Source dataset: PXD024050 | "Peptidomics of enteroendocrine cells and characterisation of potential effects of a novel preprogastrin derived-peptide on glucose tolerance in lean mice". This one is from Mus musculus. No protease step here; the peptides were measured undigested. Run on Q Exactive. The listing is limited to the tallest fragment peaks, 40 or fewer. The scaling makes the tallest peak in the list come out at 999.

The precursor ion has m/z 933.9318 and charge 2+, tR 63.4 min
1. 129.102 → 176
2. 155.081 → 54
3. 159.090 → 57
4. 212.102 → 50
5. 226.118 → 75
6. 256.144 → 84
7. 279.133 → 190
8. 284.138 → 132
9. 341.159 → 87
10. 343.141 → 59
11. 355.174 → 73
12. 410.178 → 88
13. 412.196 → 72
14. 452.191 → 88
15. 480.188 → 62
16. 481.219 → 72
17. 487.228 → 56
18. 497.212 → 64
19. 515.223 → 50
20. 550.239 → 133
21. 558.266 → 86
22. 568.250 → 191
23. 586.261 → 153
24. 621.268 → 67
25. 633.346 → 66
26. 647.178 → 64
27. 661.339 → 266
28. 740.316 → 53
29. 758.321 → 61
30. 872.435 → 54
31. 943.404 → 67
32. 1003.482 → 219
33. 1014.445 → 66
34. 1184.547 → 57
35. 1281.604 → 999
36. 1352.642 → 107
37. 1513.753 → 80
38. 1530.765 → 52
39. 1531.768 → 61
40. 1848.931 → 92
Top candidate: SSGPWAPGIAGQHPNMPY (almost certain, 99%)
Molecular formula: C84H119N23O24S
Matched intensity: 66%
Backbone bonds with an ion: 9 of 17
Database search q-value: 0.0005
Measured neutral mass: 1865.849 Da
Labelled peaks: y2 = 279.133; y3 = 410.178; y5 = 621.268; y6 = 758.321; y8 = 943.404; y9 = 1014.445; y11 = 1184.547; y12 = 1281.604; y13 = 1352.642; b5 = 515.223; b6 = 586.261; b5-H2O = 497.212; b6-H2O = 568.250; a5 = 487.228; a6 = 558.266; internal GP = 155.081; internal PN = 212.102; internal APG = 226.118; internal PW-CO = 256.144; internal PW = 284.138; internal GPW = 341.159; internal PNM = 343.141; internal PWA = 355.174; internal GPWA = 412.196; immonium W = 159.090